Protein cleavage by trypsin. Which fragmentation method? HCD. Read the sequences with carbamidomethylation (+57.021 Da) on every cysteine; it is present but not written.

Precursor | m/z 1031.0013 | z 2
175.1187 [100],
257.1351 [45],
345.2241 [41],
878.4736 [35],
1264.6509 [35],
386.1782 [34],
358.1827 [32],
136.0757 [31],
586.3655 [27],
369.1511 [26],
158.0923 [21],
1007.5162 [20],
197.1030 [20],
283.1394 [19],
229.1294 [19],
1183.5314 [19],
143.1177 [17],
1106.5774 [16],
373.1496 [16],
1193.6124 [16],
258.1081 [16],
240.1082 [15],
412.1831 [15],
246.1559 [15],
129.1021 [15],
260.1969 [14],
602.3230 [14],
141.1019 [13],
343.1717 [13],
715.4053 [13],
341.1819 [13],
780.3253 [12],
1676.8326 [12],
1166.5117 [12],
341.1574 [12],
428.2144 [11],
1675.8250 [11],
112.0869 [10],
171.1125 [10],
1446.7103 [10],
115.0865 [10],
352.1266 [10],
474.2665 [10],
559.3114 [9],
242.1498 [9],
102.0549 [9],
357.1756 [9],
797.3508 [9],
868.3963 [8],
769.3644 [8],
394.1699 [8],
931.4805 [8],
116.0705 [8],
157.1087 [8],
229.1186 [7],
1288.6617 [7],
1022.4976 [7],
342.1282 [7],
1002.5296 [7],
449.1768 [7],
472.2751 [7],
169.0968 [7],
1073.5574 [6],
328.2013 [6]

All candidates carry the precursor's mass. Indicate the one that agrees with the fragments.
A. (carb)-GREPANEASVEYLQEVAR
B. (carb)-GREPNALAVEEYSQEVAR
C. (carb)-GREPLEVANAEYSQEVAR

Result: A, (carb)-GREPANEASVEYLQEVAR. b and y ions matched: 17 for A, 8 for B and 8 for C.

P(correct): 0.99
Fragment annotation:
m/z 175.1187: y1
m/z 246.1559: y2
m/z 345.2241: y3
m/z 474.2665: y4
m/z 602.3230: y5
m/z 715.4053: y6
m/z 878.4736: y7
m/z 1007.5162: y8
m/z 1106.5774: y9
m/z 1193.6124: y10
m/z 1264.6509: y11
m/z 1675.8250: y15
m/z 257.1351: b2
m/z 386.1782: b3
m/z 797.3508: b7
m/z 868.3963: b8
m/z 1183.5314: b11
m/z 157.1087: y1-H2O
m/z 158.0923: y1-NH3
m/z 229.1294: y2-NH3
m/z 328.2013: y3-NH3
m/z 240.1082: b2-NH3
m/z 369.1511: b3-NH3
m/z 780.3253: b7-NH3
m/z 1166.5117: b11-NH3
m/z 358.1827: a3
m/z 1022.4976: parent-NH3^2
m/z 141.1019: int PA-CO
m/z 143.1177: int VA-CO
m/z 169.0968: int PA
m/z 171.1125: int VA
m/z 229.1186: int VE
m/z 242.1498: int LQ
m/z 258.1081: int QE
m/z 283.1394: int PAN
m/z 357.1756: int QEV
m/z 412.1831: int EPAN
m/z 428.2144: int QEVA
m/z 102.0549: imm E
m/z 112.0869: imm R-NH3
m/z 136.0757: imm Y
m/z 1676.8326: y15 iso1